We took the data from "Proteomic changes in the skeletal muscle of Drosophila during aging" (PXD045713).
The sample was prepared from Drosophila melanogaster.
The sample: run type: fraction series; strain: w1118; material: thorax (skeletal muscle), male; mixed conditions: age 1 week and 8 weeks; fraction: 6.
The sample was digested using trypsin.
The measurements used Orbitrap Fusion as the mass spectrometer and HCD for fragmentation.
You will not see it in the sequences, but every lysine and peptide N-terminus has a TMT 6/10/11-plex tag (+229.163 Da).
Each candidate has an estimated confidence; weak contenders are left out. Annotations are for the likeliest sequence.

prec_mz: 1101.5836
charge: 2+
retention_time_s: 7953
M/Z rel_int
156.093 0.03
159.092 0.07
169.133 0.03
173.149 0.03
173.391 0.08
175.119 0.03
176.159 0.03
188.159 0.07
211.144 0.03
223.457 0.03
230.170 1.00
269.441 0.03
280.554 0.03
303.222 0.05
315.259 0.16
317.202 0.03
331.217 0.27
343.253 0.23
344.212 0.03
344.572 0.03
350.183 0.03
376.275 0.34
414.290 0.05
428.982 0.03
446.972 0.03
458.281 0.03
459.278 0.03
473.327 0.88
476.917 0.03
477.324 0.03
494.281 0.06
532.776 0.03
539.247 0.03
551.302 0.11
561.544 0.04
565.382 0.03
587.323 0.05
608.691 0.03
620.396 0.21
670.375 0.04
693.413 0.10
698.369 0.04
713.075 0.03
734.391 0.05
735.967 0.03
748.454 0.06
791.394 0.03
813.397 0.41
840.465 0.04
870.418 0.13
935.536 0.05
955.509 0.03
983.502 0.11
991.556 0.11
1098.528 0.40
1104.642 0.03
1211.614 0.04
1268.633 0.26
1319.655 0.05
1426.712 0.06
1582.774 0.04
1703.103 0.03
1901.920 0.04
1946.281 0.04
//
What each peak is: y(1) +K (376.28), y(2) +P (473.33), y(3) +F (620.40), y(4) +Q (748.45), y(6) +GW (991.56), y(7) +L (1104.64), b(1) +T (331.22), b(2) +Y (494.28), b(3) +G (551.30), b(4) +F (698.37), b(5) +D (813.40), b(6) +G (870.42), b(7) +L (983.50), b(8) +D (1098.53), b(9) +L (1211.61), b(10) +G (1268.63), b(12) +WQ (1582.77), a(1) (303.22), a(4) (670.38), a(7) (955.51), imm. W (159.09), tag ion (230.17)
Candidate: TYGFDGLDLGWQFPK
Assignment confidence: almost certain, 99%
Close rivals: none close
Chemical formula: C100[13C]8H154N20[15N]2O27
Calculated mass: 2201.1563 Da
Precursor mass error: -1.7 ppm
Intensity explained: 71%
Cleavages seen: 14 of 14
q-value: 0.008
Order not shown by the fragments: none